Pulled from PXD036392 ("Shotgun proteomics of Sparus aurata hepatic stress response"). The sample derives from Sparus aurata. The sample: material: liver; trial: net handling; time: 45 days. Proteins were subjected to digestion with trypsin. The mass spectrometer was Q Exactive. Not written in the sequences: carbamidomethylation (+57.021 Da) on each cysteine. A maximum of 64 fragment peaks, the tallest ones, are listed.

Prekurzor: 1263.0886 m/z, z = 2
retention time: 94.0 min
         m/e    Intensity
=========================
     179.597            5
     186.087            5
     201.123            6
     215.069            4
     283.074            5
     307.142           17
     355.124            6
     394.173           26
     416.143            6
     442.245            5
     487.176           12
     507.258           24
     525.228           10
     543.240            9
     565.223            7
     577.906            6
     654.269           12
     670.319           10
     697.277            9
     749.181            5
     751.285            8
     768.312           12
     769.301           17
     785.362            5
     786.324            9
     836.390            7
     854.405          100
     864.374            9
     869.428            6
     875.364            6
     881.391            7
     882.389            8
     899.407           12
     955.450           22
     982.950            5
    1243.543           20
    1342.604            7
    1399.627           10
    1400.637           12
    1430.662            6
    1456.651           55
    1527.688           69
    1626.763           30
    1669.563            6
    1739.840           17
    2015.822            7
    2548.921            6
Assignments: {"307.142": "y2+ +CK", "394.173": "y3+ +S", "507.258": "y4+ +L", "670.319": "y5+ +Y", "854.405": "y7+ +PS", "955.450": "y8+ +T", "1243.543": "y10+ +CQ", "1342.604": "y11+ +V", "1399.627": "y12+ +G", "1456.651": "y13+ +G", "1527.688": "y14+ +A", "1626.763": "y15+ +V", "1739.840": "y16+ +L", "543.240": "b5+", "786.324": "b8+ +GDA", "899.407": "b9+ +L", "836.390": "y7-H2O+", "525.228": "b5-H2O+", "697.277": "b7-H2O+", "768.312": "b8-H2O+", "769.301": "b8-NH3+", "881.391": "b9-H2O+", "882.389": "b9-NH3+", "201.123": "a2+", "186.087": "internal AN", "416.143": "internal NEGD", "1400.637": "y12+ isotope"}
Candidates, best first:
* EVANEGDALVAGGVCQTPSYLSCK (prob. 99%)
PTMs: only the fixed ones; Chemical formula: C105H169N29O39S2; Calculated monoisotopic mass: 2524.1574 Da; Precursor error: +2.1 ppm; Share of listed intensity explained: 80%; Cleavages seen: 14 of 23; From protein: Betaine homocysteine methyltransferase 6 (BHMT6, A0A0A6YZ07); Species: Sparus aurata; Measured neutral mass: 2524.163 Da